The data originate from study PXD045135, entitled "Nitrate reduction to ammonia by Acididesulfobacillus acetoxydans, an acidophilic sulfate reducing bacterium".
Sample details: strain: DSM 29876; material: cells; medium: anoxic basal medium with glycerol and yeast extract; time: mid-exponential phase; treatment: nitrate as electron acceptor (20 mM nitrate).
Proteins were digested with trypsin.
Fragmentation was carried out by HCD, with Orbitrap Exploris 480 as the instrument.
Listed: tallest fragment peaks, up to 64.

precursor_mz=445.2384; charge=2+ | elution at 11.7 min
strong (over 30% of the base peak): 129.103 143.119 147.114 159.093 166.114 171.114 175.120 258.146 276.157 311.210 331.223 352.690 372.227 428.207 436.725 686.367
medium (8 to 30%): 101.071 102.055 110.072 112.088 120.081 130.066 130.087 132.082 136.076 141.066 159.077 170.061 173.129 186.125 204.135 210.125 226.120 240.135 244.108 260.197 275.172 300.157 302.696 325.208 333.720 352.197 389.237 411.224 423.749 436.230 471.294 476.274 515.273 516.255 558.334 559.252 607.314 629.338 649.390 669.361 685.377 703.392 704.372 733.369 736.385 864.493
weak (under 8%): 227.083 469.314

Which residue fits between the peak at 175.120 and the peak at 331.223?
Subtraction gives 156.103, which matches the residue mass of arginine (R) (156.101).

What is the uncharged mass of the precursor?
888.462 Da. Working: subtract the proton mass 1.00728 from the m/z, then multiply by 2.

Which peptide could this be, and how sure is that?
WGISDRR
Reliability: 95%

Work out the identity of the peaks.
112.088 (Imm-R-NH3), 159.093 (Imm-W), 175.120 (y1), 240.135 (int GIS-H2O), 244.108 (b2), 258.146 (int GIS), 331.223 (y2), 352.197 (y6++), 436.230 (parent-H2O++), 436.725 (parent-NH3++), 515.273 (y4-H2O), 516.255 (y4-NH3), 559.252 (b5), 629.338 (y5-NH3), 685.377 (y6-H2O), 686.367 (y6-NH3), 703.392 (y6)

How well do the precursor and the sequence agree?
The error is +6.3 ppm, given a calculated m/z of 445.2356.

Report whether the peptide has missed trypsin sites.
Yes: after R6 (1 in all).

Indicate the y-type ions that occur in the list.
y1, y2 and y6.

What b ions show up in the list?
b2 and b5.